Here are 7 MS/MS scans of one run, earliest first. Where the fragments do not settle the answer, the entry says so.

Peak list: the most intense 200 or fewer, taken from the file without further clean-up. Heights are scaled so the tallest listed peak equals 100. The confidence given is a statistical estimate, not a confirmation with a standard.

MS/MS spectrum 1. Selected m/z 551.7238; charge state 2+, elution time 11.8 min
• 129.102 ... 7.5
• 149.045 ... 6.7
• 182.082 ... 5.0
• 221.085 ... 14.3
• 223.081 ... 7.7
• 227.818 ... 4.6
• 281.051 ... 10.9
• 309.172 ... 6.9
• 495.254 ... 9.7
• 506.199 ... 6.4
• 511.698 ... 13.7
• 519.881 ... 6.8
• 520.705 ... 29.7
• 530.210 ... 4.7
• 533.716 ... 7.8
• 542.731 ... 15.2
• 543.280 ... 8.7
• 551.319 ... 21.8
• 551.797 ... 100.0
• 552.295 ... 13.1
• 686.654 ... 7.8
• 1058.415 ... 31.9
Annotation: -
Peptide candidates: none found

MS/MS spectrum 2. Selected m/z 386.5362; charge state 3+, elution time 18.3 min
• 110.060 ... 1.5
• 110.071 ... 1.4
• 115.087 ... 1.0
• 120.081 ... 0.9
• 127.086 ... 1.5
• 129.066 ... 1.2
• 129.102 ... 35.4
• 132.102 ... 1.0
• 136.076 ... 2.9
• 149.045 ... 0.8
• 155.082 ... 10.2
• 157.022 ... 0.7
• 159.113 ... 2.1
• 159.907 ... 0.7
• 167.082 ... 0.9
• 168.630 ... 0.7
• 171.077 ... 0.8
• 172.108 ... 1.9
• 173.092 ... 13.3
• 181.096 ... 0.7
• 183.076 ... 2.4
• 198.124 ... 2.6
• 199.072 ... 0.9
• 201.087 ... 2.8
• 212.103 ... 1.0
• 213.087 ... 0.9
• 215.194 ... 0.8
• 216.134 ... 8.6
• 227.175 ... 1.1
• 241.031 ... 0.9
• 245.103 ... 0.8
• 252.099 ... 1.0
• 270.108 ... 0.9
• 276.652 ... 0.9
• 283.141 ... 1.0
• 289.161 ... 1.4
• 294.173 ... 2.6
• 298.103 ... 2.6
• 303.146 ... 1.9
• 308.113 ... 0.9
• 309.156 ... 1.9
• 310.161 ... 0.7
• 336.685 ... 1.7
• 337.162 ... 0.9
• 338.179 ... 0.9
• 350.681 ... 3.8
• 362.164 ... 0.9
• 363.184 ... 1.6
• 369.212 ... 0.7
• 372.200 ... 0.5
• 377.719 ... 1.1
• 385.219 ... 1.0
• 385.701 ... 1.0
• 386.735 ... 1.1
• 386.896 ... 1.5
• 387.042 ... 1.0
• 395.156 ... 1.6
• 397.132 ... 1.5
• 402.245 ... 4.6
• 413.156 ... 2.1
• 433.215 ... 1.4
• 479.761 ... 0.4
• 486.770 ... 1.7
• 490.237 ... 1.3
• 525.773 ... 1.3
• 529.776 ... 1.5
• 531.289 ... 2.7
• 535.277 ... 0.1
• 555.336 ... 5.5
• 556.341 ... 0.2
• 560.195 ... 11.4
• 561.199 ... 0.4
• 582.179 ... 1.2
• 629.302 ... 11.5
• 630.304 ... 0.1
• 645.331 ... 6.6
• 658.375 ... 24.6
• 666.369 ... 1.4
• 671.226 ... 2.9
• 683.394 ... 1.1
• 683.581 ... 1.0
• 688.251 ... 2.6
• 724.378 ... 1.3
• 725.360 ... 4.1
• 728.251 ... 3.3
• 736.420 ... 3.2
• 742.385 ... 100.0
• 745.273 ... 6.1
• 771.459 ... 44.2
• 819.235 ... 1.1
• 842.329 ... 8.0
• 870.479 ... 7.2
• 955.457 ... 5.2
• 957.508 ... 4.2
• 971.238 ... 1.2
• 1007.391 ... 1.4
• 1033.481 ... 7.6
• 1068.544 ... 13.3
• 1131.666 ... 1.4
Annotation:
132.102 → y1 +L
402.245 → y3 +NR
531.289 → y4 +E
645.331 → y5 +N
742.385 → y6 +P
870.479 → y7 +K
957.508 → y8 +S
201.087 → b2 +AE
724.378 → y6-H2O
725.360 → y6-NH3
363.184 → y6-NH3 2+
1068.544 → y9-H2O
183.076 → b2-H2O
270.108 → b3-H2O
173.092 → a2
Peptide candidates:
1) AESKPNENRL (prob. 98%)

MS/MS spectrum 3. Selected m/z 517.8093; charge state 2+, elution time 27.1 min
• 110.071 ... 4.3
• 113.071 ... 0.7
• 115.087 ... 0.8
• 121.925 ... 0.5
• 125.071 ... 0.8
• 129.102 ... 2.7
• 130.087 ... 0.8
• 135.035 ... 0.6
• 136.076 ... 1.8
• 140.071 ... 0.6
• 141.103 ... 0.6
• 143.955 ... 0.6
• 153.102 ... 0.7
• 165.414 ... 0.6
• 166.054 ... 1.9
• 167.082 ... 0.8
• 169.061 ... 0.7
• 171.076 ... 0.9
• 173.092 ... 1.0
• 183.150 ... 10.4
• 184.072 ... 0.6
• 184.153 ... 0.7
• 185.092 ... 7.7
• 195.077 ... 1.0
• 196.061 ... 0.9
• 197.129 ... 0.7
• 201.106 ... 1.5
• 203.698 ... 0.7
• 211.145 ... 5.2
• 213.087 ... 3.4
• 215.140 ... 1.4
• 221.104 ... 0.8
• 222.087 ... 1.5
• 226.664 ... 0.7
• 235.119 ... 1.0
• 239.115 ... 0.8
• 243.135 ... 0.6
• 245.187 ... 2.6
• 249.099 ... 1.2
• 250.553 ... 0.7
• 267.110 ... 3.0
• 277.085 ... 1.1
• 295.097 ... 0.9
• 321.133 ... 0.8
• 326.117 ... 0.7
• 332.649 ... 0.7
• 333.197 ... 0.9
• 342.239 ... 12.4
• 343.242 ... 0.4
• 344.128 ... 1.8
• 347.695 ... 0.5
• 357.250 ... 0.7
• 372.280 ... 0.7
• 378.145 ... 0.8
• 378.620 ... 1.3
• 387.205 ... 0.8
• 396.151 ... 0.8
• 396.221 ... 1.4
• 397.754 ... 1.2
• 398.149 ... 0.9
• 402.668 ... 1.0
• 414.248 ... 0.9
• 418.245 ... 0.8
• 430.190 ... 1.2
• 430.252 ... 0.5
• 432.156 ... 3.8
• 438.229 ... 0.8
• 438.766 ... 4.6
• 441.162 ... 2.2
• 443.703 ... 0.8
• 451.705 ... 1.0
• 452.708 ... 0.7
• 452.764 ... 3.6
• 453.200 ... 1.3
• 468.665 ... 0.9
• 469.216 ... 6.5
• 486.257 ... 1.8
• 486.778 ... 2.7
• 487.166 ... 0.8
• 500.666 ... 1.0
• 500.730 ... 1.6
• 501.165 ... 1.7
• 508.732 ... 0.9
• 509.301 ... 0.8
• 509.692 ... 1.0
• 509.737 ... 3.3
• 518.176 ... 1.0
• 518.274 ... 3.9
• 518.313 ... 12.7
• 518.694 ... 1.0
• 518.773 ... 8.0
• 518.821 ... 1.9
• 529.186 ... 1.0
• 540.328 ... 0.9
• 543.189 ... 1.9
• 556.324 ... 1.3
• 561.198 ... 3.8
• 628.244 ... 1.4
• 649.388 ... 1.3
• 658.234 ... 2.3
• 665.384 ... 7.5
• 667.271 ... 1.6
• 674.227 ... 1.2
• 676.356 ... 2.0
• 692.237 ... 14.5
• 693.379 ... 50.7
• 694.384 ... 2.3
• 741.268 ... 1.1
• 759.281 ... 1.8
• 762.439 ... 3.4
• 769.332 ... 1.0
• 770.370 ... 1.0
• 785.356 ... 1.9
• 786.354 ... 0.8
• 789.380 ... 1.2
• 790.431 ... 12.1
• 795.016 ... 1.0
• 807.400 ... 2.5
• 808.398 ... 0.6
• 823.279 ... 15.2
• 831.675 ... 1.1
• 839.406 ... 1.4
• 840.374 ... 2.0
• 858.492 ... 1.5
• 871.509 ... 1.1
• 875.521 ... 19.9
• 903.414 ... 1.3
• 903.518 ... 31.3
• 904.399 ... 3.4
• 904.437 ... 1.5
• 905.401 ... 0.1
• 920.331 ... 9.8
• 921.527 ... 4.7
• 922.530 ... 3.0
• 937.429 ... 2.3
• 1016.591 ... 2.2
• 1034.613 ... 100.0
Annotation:
245.187 → y2 +LL
342.239 → y3 +P
414.248 → b3 +KER
556.324 → b5 +AA
693.379 → b6 +H
790.431 → b7 +P
903.518 → b8 +L
676.356 → b6-NH3
387.205 → b7-NH3 2+
665.384 → a6
762.439 → a7
875.521 → a8
509.301 → precursor-NH3 2+
1034.613 → precursor
110.071 → Imm-H
343.242 → y3 isotope
694.384 → b6 isotope
Peptide candidates:
1) KERAAHPLL (prob. 65%)
2) something unlisted (prob. 35%)
Likely also present: DPMMEHEM(ox) (2+, m/z 518.18): y1 166.054, b2 213.087, y2 295.097, b3 344.128, y3 432.156, y4 561.198, y5 692.237, b6 741.268, y6 823.279, y7 920.331

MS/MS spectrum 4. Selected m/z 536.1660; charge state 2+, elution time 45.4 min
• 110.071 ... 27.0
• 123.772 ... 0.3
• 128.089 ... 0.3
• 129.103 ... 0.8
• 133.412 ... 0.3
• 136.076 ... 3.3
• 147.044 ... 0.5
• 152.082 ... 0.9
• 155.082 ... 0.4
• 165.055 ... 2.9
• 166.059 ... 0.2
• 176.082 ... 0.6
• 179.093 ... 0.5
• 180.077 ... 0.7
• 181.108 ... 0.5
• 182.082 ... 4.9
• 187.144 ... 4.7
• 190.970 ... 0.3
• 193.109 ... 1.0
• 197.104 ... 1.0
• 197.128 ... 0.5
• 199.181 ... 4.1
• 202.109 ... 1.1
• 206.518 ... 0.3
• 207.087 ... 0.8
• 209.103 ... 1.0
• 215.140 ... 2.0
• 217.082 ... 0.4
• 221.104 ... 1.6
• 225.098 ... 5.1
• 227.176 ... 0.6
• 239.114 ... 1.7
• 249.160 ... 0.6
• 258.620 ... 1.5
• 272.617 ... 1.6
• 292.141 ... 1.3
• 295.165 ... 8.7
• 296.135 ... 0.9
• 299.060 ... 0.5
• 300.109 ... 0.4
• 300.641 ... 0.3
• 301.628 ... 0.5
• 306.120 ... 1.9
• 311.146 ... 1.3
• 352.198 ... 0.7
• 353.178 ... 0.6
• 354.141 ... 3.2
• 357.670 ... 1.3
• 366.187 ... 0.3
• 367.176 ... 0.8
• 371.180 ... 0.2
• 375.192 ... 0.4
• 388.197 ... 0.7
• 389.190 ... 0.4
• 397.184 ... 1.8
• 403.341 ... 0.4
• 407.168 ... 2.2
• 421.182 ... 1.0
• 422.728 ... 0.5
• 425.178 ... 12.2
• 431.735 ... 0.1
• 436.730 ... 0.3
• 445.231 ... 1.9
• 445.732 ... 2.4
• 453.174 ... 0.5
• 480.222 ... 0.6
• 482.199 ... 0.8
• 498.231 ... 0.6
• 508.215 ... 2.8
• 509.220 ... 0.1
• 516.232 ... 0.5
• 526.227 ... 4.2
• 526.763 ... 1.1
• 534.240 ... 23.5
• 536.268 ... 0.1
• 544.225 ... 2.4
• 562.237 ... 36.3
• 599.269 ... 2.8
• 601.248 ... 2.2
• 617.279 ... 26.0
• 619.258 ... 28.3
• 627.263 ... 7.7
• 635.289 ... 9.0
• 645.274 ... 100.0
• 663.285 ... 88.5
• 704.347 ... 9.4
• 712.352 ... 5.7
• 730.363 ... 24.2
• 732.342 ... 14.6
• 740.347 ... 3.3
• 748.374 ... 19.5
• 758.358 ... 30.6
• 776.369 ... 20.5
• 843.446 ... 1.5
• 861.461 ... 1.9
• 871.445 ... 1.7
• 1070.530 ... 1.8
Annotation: -
Peptide candidates: not identified

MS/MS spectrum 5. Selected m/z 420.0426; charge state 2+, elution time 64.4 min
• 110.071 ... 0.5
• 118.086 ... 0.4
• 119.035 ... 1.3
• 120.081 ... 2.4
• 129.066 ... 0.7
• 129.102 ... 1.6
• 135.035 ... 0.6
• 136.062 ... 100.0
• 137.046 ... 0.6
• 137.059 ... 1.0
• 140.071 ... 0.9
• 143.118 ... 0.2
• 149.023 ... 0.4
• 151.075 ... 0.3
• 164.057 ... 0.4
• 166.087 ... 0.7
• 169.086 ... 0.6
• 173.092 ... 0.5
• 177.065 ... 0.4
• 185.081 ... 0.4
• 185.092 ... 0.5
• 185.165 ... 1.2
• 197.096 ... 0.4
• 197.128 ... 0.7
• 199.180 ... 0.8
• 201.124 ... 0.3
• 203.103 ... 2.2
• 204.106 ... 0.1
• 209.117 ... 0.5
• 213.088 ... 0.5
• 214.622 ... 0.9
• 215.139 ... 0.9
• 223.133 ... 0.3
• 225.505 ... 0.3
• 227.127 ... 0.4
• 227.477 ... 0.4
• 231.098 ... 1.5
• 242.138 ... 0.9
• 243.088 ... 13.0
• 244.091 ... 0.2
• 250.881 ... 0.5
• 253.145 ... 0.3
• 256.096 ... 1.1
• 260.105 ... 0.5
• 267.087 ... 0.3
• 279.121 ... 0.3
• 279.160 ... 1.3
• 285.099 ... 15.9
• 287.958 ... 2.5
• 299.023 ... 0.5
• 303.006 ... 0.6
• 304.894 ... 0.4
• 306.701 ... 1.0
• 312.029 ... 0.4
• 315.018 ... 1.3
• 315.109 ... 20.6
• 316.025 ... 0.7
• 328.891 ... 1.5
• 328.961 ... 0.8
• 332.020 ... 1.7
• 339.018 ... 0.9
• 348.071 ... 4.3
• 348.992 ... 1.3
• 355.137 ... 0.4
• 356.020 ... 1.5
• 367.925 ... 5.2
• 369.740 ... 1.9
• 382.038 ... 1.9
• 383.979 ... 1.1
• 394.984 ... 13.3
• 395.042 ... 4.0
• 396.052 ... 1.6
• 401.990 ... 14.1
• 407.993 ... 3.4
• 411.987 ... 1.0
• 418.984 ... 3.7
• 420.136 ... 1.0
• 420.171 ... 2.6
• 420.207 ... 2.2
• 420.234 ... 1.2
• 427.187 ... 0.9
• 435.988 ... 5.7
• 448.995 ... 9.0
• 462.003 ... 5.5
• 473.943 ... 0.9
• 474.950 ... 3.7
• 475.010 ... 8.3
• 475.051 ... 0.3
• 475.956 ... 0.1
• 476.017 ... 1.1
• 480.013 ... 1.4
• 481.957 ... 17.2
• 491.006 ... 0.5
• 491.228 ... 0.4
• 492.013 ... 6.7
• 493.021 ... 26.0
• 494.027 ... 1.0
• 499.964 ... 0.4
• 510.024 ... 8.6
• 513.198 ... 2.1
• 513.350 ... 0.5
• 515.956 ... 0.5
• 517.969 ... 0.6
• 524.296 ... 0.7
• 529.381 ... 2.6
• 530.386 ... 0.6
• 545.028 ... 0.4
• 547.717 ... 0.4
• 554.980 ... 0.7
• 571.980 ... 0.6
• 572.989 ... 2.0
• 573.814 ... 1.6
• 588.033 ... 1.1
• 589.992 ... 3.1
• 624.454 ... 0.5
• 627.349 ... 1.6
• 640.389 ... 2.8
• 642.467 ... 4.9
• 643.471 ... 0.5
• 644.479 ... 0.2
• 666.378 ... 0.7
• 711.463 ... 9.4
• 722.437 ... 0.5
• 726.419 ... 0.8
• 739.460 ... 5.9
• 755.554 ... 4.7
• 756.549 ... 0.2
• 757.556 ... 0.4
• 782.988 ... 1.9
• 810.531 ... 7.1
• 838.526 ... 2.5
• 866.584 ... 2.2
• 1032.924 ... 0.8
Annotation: -
Peptide candidates: no peptide assigned

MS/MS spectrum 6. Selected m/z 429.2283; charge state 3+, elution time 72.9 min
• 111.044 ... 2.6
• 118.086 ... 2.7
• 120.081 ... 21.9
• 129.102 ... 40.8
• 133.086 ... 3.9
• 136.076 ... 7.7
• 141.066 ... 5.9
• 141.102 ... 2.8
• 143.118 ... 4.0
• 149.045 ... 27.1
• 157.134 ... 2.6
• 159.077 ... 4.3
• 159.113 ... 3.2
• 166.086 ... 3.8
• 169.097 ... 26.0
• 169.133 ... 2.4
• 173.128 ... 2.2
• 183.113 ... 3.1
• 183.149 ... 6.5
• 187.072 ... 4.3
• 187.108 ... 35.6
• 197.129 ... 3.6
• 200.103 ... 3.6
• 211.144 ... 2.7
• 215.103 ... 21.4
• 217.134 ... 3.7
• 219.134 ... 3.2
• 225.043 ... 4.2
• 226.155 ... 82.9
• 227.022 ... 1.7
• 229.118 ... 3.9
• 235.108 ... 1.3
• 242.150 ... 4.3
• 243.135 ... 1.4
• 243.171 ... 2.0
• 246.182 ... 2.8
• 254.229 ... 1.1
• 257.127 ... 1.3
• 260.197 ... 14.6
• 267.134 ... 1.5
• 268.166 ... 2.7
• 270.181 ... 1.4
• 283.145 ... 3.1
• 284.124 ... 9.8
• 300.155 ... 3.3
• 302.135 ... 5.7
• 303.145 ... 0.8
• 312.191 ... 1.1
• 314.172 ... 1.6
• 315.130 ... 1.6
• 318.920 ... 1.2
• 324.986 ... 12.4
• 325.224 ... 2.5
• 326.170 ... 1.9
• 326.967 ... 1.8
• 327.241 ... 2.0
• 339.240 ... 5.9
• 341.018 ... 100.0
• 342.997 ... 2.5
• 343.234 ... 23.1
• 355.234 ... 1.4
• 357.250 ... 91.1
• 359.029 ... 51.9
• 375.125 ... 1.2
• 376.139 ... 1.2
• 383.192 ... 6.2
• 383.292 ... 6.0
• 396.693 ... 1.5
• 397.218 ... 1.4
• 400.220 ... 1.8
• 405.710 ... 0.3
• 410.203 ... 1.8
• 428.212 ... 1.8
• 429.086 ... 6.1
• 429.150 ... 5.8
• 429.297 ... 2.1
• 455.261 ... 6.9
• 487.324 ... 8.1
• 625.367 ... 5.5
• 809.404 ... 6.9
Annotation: -
Peptide candidates: none found

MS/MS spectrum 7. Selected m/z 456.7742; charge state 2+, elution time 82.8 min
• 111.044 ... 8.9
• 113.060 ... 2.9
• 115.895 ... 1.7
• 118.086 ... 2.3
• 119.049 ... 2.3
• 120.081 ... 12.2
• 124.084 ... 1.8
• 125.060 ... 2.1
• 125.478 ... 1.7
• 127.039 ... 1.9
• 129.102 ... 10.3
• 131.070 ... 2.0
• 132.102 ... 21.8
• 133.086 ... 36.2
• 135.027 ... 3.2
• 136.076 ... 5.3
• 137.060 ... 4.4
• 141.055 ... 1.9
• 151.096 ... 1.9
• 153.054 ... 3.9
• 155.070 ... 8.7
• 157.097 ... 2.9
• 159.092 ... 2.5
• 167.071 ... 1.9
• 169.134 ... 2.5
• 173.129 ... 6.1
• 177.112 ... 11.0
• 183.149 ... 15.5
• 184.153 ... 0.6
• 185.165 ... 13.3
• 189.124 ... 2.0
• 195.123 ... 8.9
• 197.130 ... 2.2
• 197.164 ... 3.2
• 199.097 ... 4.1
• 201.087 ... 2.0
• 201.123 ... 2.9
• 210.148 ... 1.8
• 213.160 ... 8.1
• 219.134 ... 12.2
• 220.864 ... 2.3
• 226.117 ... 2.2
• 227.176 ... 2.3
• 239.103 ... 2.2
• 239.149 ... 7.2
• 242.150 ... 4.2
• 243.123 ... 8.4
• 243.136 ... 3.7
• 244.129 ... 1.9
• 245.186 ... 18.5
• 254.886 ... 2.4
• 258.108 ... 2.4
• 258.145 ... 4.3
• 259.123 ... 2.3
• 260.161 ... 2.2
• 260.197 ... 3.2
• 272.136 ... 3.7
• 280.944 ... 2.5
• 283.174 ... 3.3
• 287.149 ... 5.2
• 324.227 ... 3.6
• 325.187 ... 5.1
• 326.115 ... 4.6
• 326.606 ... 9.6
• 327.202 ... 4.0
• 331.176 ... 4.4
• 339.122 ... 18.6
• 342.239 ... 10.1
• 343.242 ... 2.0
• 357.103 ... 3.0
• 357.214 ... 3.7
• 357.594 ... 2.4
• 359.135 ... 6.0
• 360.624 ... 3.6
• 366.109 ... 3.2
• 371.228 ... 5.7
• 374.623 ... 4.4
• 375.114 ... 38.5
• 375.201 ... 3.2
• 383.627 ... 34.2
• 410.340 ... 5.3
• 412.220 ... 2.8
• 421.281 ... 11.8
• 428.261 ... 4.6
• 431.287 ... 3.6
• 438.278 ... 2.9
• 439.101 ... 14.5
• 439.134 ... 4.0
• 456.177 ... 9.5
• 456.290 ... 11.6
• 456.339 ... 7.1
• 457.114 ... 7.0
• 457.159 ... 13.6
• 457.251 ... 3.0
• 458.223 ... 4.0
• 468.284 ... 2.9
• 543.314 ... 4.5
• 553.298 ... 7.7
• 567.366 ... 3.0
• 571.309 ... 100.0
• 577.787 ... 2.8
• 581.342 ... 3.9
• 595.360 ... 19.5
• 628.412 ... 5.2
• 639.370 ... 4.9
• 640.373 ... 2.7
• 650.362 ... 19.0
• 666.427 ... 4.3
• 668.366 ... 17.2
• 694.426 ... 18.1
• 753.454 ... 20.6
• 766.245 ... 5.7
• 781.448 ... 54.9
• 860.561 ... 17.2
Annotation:
132.102 → y1 +I
245.186 → y2 +L
342.239 → y3 +P
258.145 → b2 +KE
371.228 → b3 +L
571.309 → b5 +EA
668.366 → b6 +P
781.448 → b7 +L
227.176 → y2-H2O
324.227 → y3-H2O
553.298 → b5-H2O
543.314 → a5
753.454 → a7
343.242 → y3 isotope
Peptide candidates:
1) KELEAPLI (prob. 65%)
2) KEAELPLL (prob. 10%)
3) something unlisted (prob. 25%)
More than one peptide fits the precursor and some of the fragments.

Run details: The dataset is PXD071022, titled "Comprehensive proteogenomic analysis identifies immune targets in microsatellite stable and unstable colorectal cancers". Taxon: Homo sapiens. Sample details: material: primary tumor tissue (large intestine); clinical group: colorectal adenocarcinoma; extract: HLA class I peptides (W6/32 immunoprecipitation). Protease digestion: not performed. The peptides were measured on Orbitrap Ascend.